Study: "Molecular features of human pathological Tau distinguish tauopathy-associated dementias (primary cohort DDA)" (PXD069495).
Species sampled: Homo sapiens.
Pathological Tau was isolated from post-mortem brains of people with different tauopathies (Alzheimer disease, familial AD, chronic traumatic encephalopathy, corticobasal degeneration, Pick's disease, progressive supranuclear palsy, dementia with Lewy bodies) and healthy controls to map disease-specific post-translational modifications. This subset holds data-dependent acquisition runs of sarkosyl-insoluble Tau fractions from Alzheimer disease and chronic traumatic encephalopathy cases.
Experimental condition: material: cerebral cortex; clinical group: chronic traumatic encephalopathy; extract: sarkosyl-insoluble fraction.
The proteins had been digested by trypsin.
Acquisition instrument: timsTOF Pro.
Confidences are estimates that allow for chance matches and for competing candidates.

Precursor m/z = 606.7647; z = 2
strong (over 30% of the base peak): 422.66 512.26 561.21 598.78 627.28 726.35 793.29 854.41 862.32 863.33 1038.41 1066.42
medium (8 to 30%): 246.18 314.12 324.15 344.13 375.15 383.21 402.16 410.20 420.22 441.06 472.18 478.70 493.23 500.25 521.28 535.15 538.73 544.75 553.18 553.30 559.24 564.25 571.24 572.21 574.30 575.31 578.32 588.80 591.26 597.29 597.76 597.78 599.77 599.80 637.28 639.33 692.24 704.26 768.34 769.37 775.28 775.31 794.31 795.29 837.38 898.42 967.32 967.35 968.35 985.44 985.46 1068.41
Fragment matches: y2 = 246.18, b2-NH3 = 314.12, y3 = 420.22, y4 = 521.28, b4 = 561.21, p-H2O^2+ = 597.76, b5 = 692.24, b6-H2O = 775.28, b6 = 793.29, b7 = 967.35, b8 = 1066.42
Ranking:
- C(+71.04)RDDMTC(+71.04)VK - 0.98
Modified residues: propionamide on C1 and propionamide on C7 | Formula: C46H81N15O17S3 | Calculated monoisotopic mass: 1211.5097 Da | Intensity explained: 20% | Bond coverage: 5 of 8 | Protein match: 4-trimethylaminobutyraldehyde dehydrogenase (ALDH9A1, P49189) | Species: Homo sapiens | Residues the ladder does not order: C1-D4